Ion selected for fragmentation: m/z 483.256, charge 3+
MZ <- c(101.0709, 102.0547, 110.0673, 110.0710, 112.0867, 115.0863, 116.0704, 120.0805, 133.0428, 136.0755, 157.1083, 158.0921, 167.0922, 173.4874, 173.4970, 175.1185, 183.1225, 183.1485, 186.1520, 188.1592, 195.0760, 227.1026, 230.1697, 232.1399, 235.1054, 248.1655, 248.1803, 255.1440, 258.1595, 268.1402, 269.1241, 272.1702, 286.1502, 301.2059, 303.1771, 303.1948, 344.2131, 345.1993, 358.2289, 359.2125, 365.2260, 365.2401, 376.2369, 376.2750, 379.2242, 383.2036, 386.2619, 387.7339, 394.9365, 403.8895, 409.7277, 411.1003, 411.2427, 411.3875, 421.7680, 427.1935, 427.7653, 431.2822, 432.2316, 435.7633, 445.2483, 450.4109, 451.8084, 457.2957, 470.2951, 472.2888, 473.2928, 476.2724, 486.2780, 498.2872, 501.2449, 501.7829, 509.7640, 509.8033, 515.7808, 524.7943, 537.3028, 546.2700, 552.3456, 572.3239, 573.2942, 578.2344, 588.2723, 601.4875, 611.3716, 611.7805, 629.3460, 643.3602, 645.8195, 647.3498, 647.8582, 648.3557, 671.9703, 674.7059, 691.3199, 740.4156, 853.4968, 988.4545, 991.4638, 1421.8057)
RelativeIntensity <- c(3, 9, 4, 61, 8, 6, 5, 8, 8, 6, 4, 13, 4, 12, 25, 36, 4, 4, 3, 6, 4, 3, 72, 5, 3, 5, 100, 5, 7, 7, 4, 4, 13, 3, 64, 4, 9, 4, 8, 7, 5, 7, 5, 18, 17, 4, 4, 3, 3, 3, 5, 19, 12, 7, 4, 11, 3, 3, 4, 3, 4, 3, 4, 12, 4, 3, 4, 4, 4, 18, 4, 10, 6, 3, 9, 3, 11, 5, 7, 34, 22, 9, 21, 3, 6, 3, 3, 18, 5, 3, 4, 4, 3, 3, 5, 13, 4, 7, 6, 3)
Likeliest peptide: [+229.1629]-ERLELC[+57.0215]DQR [almost certain]
PTMs: a TMT 6/10/11-plex tag on the N-terminus and carbamidomethylation on C6 | Formula: C56[13C]4H103N18[15N]O20S | Monoisotopic mass: 1446.7452 Da | Backbone bonds with an ion: 7 of 8 | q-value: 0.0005
Annotated peaks: 230.1697 [tag ion] | 303.1771 [y2] | 175.1185 [y1] | 573.2942 [b7(2+)] | 498.2872 [b2-NH3] | 379.2242 [b4(2+)] | 158.0921 [y1-NH3] | 286.1502 [y2-NH3] | 740.4156 [b4-NH3] | 515.7808 [b6(2+)] | 578.2344 [y4] | 102.0547 [imm E] | 133.0428 [imm C(cam)] | 112.0867 [imm R-NH3] | 258.1595 [b2(2+)] | 359.2125 [b1] | 611.3716 [b3-NH3] | 691.3199 [y5] | 157.1083 [y1-H2O] | 853.4968 [b5-NH3] | 101.0709 [imm Q] | 435.7633 [b5(2+)]

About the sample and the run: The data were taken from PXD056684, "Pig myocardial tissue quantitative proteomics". Sample origin: Sus scrofa domesticus. Digested with trypsin. Data were collected with HCD fragmentation on Orbitrap Fusion.